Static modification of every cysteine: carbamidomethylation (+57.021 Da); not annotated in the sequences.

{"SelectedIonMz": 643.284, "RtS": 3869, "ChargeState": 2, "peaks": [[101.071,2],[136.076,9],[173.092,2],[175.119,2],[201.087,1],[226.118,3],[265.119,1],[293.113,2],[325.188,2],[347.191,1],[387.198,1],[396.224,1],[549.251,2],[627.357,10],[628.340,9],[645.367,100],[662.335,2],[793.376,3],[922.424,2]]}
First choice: none found
Measured neutral mass: 1284.553 Da

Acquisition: Cleavage enzyme: trypsin. Note that the data were acquired on Q Exactive HF with HCD fragmentation.